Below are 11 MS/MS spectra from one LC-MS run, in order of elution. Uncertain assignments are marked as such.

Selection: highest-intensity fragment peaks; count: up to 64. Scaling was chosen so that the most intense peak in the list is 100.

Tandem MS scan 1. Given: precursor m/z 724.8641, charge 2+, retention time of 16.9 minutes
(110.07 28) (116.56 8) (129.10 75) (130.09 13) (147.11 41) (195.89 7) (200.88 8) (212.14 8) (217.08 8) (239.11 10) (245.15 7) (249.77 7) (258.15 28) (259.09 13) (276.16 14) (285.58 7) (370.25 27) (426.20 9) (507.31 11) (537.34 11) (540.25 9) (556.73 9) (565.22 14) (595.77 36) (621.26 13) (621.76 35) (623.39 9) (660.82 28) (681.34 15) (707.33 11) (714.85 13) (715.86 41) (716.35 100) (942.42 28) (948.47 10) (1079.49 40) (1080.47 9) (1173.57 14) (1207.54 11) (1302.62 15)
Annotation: {"147.11": "y1", "276.16": "y2", "565.22": "y4", "942.42": "y7", "1079.49": "y8", "540.25": "y8++", "1207.54": "y9", "660.82": "y10++", "370.25": "b3", "507.31": "b4", "1173.57": "b9", "1302.62": "b10", "129.10": "y1-H2O", "130.09": "y1-NH3", "258.15": "y2-H2O", "595.77": "y9-NH3++", "715.86": "precursor-H2O++", "716.35": "precursor-NH3++", "239.11": "int. HT", "259.09": "int. EE", "110.07": "imm. H"}
Hits:
  KLQHTYLC[Carbamidomethyl]EEK (prob. 99%)
Modifications: carbamidomethylation on C8 | Precursor mass error: +0.5 ppm | Intensity explained: 75% | Source protein: Mis18-binding protein 1 (MIS18BP1, Q6P0N0) | Protein positions: 157-167 | Order not fixed by the main ion series: T5-L7, C8-E9

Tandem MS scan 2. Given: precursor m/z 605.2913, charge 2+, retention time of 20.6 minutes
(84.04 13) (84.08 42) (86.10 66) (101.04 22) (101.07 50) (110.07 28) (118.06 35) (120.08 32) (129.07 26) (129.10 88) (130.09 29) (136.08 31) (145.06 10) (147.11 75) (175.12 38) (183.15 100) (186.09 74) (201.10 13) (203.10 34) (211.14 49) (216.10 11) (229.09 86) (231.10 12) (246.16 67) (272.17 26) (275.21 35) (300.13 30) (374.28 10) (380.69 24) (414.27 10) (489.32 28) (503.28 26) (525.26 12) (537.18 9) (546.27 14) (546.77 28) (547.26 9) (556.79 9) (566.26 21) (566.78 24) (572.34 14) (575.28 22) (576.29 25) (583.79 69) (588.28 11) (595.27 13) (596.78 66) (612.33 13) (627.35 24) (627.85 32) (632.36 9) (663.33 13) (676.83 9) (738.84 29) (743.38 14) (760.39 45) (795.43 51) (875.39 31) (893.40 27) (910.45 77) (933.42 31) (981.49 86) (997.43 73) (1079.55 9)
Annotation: {"147.11": "y1", "275.21": "y2", "374.28": "y3", "795.43": "y6", "910.45": "y7", "981.49": "y8", "101.04": "b1", "229.09": "b2", "300.13": "b3", "129.10": "y1-H2O", "130.09": "y1-NH3", "546.27": "y9-H2O++", "546.77": "y9-NH3++", "201.10": "a2", "596.78": "precursor-NH3++", "84.04": "imm. E-H2O", "84.08": "imm. K-NH3", "101.07": "imm. Q", "136.08": "imm. Y"}
Hits:
  [Carbamyl]-GQADYEEVKK (prob. 99%)
Modifications: carbamylation on the N-terminus | Precursor mass error: +0.6 ppm | Intensity explained: 40% | Source protein: Homeobox protein cut-like 1 (CUX1, P39880) | Protein positions: 347-356 | Order not fixed by the main ion series: Y5-E7

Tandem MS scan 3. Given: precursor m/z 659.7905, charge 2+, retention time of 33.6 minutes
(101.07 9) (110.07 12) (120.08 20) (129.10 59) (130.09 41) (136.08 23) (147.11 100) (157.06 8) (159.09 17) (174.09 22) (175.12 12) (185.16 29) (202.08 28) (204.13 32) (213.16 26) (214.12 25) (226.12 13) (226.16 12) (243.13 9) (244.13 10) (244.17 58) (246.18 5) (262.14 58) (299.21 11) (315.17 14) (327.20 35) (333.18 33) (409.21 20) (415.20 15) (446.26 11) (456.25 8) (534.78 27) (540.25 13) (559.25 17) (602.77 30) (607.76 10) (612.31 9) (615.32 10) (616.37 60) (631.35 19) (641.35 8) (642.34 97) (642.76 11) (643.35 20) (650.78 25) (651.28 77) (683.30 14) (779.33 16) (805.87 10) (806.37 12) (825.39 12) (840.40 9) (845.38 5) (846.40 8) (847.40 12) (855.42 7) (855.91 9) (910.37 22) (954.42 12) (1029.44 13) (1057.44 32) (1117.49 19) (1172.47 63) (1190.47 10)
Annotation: {"147.11": "y1", "262.14": "y2", "409.21": "y3", "540.25": "y4", "825.39": "y6", "954.42": "y7", "1117.49": "y8", "559.25": "y8++", "602.77": "y9++", "202.08": "b2", "779.33": "b6", "910.37": "b7", "1057.44": "b8", "1172.47": "b9", "129.10": "y1-H2O", "130.09": "y1-NH3", "244.13": "y2-H2O", "174.09": "a2", "1029.44": "a8", "650.78": "precursor-H2O++", "651.28": "precursor-NH3++", "120.08": "imm. F", "136.08": "imm. Y"}
Hits:
  NSYEREMFDK (prob. 99%)
Modifications: none | Precursor mass error: +0.4 ppm | Intensity explained: 49% | Order not fixed by the main ion series: R5-E6

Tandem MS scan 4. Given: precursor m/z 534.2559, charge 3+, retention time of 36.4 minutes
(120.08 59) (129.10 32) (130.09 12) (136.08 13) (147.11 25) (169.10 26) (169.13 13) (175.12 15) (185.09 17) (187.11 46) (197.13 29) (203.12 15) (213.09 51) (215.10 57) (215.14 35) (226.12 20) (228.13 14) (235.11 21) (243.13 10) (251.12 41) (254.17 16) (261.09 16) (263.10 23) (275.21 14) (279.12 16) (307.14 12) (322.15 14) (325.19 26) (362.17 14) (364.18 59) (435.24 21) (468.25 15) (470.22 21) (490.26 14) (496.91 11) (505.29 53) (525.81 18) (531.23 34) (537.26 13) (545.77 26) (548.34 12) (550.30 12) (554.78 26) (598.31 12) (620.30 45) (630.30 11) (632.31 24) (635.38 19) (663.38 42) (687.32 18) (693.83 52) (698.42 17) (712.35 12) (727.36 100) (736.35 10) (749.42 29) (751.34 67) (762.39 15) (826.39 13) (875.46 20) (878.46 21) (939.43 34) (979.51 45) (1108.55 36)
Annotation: {"147.11": "y1", "275.21": "y2", "548.34": "y5", "635.38": "y6", "749.42": "y7", "878.46": "y8", "979.51": "y9", "490.26": "y9++", "1108.55": "y10", "554.78": "y10++", "620.30": "y11++", "693.83": "y12++", "751.34": "y13++", "215.10": "b2", "362.17": "b3", "129.10": "y1-H2O", "130.09": "y1-NH3", "545.77": "y10-H2O++", "187.11": "a2", "120.08": "imm. F"}
Hits:
  VDFMETENSSSVKK (prob. 99%)
Modifications: none | Precursor mass error: +0.5 ppm | Intensity explained: 39% | Source protein: RecQ-like DNA helicase BLM (BLM, P54132) | Protein positions: 1187-1200 | Order not fixed by the main ion series: S10-V12

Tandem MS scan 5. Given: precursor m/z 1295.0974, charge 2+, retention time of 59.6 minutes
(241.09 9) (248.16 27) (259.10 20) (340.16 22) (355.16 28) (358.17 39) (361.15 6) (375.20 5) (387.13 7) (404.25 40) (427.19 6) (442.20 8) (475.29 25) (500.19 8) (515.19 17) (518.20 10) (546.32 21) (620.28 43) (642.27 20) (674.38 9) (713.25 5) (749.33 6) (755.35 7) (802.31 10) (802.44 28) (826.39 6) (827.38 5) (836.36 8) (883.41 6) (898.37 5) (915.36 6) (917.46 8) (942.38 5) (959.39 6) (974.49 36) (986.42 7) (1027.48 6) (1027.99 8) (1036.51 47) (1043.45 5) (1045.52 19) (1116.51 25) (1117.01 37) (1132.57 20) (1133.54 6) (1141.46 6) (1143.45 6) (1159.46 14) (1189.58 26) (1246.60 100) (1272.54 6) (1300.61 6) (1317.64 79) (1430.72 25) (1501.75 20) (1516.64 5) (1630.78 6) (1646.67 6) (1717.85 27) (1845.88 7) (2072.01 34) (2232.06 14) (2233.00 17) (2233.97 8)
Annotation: {"248.16": "y2", "404.25": "y4", "475.29": "y5", "546.32": "y6", "674.38": "y7", "802.44": "y9", "917.46": "y10", "974.49": "y11", "1045.52": "y12", "1132.57": "y13", "1189.58": "y14", "1246.60": "y15", "1317.64": "y16", "1430.72": "y17", "1501.75": "y18", "1630.78": "y19", "1717.85": "y20", "1845.88": "y21", "2072.01": "y23", "1036.51": "y23++", "2232.06": "y24", "1116.51": "y24++", "259.10": "b2", "358.17": "b3", "518.20": "b4", "959.39": "b8", "1159.46": "b10", "1272.54": "b11", "1300.61": "y16-NH3", "1027.48": "y23-H2O++", "1027.99": "y23-NH3++", "241.09": "b2-H2O", "340.16": "b3-H2O", "500.19": "b4-H2O", "942.38": "b8-NH3", "1141.46": "b10-H2O", "355.16": "int. PEQ", "361.15": "int. TVC[Carbamidomethyl]", "387.13": "int. C[Carbamidomethyl]PE", "515.19": "int. C[Carbamidomethyl]PEQ", "642.27": "int. PEQSEA", "1117.01": "y24++ isotope"}
Hits:
  [Carbamyl]-NTVC[Carbamidomethyl]PEQSEALAGGSAGDGAQAAGVTK (prob. 99%)
Modifications: carbamylation on the N-terminus and carbamidomethylation on C4 | Precursor mass error: +1.1 ppm | Intensity explained: 83% | Source protein: Zinc finger protein 687 (ZNF687, Q8N1G0) | Protein positions: 88-114 | Order not fixed by the main ion series: N1-T2, P5-E6, G19-A20, G24-V25, T26-K27

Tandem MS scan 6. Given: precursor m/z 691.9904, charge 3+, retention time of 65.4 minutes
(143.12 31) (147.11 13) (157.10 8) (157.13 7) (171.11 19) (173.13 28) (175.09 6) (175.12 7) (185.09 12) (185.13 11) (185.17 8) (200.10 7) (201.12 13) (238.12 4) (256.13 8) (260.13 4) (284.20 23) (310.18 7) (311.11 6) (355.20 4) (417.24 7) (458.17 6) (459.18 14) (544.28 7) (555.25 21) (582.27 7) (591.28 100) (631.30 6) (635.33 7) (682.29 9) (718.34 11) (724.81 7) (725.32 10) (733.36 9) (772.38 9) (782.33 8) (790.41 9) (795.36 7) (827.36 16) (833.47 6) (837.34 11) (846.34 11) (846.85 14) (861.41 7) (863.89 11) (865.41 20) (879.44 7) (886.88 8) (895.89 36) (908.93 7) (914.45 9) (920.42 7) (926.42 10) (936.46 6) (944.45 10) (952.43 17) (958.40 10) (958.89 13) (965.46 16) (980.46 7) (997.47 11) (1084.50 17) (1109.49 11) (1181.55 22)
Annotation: {"147.11": "y1", "310.18": "y2", "544.28": "y4", "631.30": "y5", "718.34": "y6", "865.41": "y7", "1109.49": "y9", "555.25": "y9++", "724.81": "y12++", "782.33": "y13++", "846.34": "y14++", "895.89": "y15++", "952.43": "y16++", "171.11": "b2", "284.20": "b3", "965.46": "b9", "837.34": "y14-H2O++", "863.89": "y15-CH4SO++", "886.88": "y15-H2O++", "920.42": "y16-CH4SO++", "143.12": "a2", "725.32": "y12++ isotope", "846.85": "y14++ isotope"}
Hits:
  GLIVQDHSDPM[Oxidation]FSSYAYK (prob. 99%)
Modifications: oxidation on M11 | Precursor mass error: -0.9 ppm | Intensity explained: 40% | Source protein: Histone-lysine N-methyltransferase NSD3 (NSD3, Q9BZ95) | Protein positions: 871-888 | Order not fixed by the main ion series: G1-L2, H7-D9, P10-M11, Y15-A16
Further peaks fit a co-eluting peptide: SLPSAVYC[Carbamidomethyl]IEDK [z=2] - b2 201.12, y6 827.36, y7 926.42, y8 997.47, y9 1084.50, y10 1181.55

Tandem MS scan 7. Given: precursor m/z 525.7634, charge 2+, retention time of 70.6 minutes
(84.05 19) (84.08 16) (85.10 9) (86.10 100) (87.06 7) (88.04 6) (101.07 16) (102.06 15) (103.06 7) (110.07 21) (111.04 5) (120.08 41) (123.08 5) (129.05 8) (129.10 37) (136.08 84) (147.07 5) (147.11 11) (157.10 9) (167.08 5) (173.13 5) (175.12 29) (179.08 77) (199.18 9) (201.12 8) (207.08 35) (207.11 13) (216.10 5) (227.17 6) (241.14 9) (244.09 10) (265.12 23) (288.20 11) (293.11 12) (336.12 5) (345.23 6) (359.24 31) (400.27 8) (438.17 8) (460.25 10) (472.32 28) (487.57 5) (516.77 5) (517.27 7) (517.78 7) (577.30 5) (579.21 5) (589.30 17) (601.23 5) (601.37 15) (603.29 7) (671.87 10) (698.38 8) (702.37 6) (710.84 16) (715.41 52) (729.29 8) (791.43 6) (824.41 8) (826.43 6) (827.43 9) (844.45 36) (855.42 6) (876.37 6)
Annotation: {"175.12": "y1", "288.20": "y2", "359.24": "y3", "472.32": "y4", "601.37": "y5", "715.41": "y6", "844.45": "y7", "207.08": "b1", "336.12": "b2", "579.21": "b4", "698.38": "y6-NH3", "826.43": "y7-H2O", "827.43": "y7-NH3", "179.08": "a1", "216.10": "int. EN-CO", "244.09": "int. EN", "84.05": "imm. E-H2O", "86.10": "imm. L/I", "87.06": "imm. N", "102.06": "imm. E", "136.08": "imm. Y"}
Hits:
  [Carbamyl]-YENELALR (prob. 99%)
Modifications: carbamylation on the N-terminus | Precursor mass error: -1.8 ppm | Intensity explained: 57% | Order not fixed by the main ion series: none

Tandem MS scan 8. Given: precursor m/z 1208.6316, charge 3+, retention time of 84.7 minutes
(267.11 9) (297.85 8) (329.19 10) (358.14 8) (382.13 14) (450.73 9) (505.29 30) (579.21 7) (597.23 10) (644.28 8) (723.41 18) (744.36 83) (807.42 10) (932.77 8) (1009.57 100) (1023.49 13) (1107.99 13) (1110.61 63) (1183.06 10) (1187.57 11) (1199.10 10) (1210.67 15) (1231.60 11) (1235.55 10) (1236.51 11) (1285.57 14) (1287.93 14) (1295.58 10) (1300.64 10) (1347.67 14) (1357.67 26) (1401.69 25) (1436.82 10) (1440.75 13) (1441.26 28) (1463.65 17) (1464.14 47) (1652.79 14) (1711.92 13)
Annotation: {"1009.57": "y10", "505.29": "y10++", "1110.61": "y11", "1436.82": "y14", "1711.92": "y17", "744.36": "b7", "1300.64": "b12", "1401.69": "b13", "1199.10": "b23-NH3++", "1347.67": "b26-NH3++"}
Hits:
  RNVSESAPPSFQTPVNTVSSTNLVTPPAVVSSQPK with an M+1 precursor (prob. 60%)

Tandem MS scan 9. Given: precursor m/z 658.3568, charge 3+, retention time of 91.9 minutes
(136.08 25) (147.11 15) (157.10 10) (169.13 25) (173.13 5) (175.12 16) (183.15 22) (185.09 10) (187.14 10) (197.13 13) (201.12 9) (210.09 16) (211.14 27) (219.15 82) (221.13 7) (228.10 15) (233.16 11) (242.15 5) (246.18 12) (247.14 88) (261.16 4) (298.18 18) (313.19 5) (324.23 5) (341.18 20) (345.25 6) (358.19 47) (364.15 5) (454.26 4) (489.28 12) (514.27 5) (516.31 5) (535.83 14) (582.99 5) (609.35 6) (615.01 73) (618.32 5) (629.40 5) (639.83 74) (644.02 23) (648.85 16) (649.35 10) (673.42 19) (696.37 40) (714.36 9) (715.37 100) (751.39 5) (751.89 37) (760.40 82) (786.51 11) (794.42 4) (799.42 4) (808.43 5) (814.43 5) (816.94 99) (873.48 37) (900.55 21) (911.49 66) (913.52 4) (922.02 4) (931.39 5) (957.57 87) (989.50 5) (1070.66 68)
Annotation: {"175.12": "y1", "639.83": "y10++", "696.37": "y11++", "760.40": "y12++", "816.94": "y13++", "873.48": "y14++", "922.02": "y15++", "615.01": "y15+++", "228.10": "b2", "341.18": "b3", "454.26": "b4", "514.27": "y8-NH3++", "751.39": "y12-H2O++", "751.89": "y12-NH3++", "808.43": "y13-NH3++", "210.09": "b2-H2O", "313.19": "a3", "324.23": "int. PLL"}
Hits:
  [Carbamyl]-SPLLQLPHIEEDNLRR (prob. 90%)
Modifications: carbamylation on the N-terminus | Precursor mass error: -0.2 ppm | Intensity explained: 36% | Source protein: Translocation protein SEC63 homolog (SEC63, Q9UGP8) | Protein positions: 382-397 | Order not fixed by the main ion series: P7-R15

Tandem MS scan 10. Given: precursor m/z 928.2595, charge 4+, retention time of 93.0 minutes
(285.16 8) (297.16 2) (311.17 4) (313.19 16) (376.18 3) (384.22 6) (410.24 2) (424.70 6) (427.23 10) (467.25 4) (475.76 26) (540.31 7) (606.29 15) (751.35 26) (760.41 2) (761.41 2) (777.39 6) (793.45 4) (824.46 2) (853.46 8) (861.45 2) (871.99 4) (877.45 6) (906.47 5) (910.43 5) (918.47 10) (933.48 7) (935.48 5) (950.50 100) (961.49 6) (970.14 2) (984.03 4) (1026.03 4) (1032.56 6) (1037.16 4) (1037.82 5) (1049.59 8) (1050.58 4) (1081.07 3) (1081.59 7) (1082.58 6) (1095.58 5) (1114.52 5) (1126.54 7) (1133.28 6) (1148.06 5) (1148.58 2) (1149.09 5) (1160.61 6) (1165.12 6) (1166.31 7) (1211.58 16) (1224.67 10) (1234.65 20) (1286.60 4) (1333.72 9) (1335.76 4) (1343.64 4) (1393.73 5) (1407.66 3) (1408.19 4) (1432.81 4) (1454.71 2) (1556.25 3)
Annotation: {"853.46": "y8", "285.16": "y8+++", "950.50": "y9", "475.76": "y9++", "1234.65": "y12", "1333.72": "y13", "1432.81": "y14", "871.99": "y17++", "1081.07": "y21++", "1165.12": "y23++", "1393.73": "y27++", "313.19": "b3", "427.23": "b4", "540.31": "b5", "824.46": "b8", "984.03": "b19++", "1032.56": "b20++", "933.48": "y9-NH3", "1160.61": "y11-NH3", "311.17": "int. PNV", "384.22": "int. VNLG", "410.24": "int. PNVV"}
Hits:
  NVVNLGNLVIESKPAPGYTPNVVVGQVPPGTNHISK with an M+1 precursor (prob. 90%)
Modifications: none | Intensity explained: 52% | Source protein: E3 ubiquitin-protein ligase TRIM33 (TRIM33, Q9UPN9) | Protein positions: 469-504 | Order not fixed by the main ion series: N1-V3, G6-L8, I10-K13, P14-A15, P16-T19, N21-V22, G25-V27, P29-K36

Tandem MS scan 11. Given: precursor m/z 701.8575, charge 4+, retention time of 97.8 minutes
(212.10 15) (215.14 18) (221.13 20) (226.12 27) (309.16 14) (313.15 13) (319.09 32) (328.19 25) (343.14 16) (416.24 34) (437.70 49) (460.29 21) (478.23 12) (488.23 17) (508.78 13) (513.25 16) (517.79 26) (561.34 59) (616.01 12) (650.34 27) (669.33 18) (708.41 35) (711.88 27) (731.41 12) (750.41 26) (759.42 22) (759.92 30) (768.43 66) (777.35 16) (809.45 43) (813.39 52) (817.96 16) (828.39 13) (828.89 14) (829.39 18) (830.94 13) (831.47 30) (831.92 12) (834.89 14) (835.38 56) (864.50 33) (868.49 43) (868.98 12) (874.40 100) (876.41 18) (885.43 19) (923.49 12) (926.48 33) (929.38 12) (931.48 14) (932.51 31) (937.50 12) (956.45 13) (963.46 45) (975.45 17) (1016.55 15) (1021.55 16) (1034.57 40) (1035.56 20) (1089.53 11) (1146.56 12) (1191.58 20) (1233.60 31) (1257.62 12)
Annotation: {"460.29": "y4", "561.34": "y5", "708.41": "y6", "809.45": "y7", "937.50": "y8", "1034.57": "y9", "517.79": "y9++", "750.41": "y13++", "212.10": "b2", "343.14": "b3", "513.25": "b5", "669.33": "b7", "829.39": "b16++", "1016.55": "y9-H2O", "508.78": "y9-H2O++", "478.23": "int. QTFT"}
Hits:
  NPMGIGVTATN[Deamidated]FTTHNIPQTFTTAIR (prob. 40%)
  NPMGIGVTATNFTTHNIPQTFTTAIR with an M+1 precursor (prob. 35%)
  NPMGIGVTATNFTTHN[Deamidated]IPQTFTTAIR (prob. 15%)
Source protein: PR domain zinc finger protein 2 (PRDM2, Q13029) | Protein positions: 1309-1334

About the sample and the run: The origin of the sample is Homo sapiens. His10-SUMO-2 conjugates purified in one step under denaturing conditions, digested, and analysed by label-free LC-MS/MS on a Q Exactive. Sample conditions: strain: U2OS; treatment: hydroxyurea; time: 2 h; extract: His10-SUMO-2 conjugate purification (denaturing). Peptides were produced with trypsin as the protease. Dissociation method: HCD.